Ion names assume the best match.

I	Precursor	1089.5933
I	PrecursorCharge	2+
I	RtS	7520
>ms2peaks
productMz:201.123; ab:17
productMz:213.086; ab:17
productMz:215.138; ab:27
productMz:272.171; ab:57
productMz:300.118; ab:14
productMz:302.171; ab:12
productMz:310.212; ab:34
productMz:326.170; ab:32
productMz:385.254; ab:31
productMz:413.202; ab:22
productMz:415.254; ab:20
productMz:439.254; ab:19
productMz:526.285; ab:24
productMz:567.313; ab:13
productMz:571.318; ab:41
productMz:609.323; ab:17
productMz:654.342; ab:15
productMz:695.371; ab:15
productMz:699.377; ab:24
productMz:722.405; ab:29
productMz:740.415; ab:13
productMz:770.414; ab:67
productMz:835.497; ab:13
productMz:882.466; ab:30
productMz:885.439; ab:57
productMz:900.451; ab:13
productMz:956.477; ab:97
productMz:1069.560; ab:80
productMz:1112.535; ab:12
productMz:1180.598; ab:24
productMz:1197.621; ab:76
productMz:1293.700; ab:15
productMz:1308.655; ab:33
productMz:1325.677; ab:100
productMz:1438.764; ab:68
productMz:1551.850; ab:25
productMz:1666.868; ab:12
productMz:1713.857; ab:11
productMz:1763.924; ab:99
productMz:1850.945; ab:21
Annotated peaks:
* 201.123 = int. IS
* 213.086 = int. PD
* 215.138 = b2
* 272.171 = y2
* 300.118 = int. SPD
* 302.171 = int. TIS
* 310.212 = b3-H2O
* 326.170 = int. PDL
* 385.254 = y3
* 413.202 = int. ISPD
* 415.254 = b4
* 439.254 = int. PDLL
* 567.313 = int. PDLLQ
* 571.318 = y5
* 609.323 = b6-H2O
* 654.342 = y12-H2O 2+
* 695.371 = int. PDLLQQ
* 699.377 = y6
* 722.405 = b7-H2O
* 740.415 = b7
* 770.414 = y7
* 835.497 = b8-H2O
* 882.466 = y16 2+
* 885.439 = y8
* 956.477 = y9
* 1069.560 = y10
* 1180.598 = y11-NH3
* 1197.621 = y11
* 1308.655 = y12-NH3
* 1325.677 = y12
* 1438.764 = y13
* 1551.850 = y14
* 1666.868 = y15
* 1763.924 = y16
* 1850.945 = y17
Putative IDs:
  LTISPDLLQQLADAQGELPR (confidence 0.99)
Precursor error: +1.3 ppm; Share of listed intensity explained: 94%; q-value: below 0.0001; Protein: Transaldolase (tal, Q9I047); Location: 234-253; Protein's organism: Pseudomonas aeruginosa

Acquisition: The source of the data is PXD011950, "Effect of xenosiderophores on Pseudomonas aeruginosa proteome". organism=Pseudomonas aeruginosa PAO1. Sample conditions: strain: PAO1; material: cell lysate; medium: iron-starvation medium. For digestion, trypsin was used. The measurements were made on Q Exactive.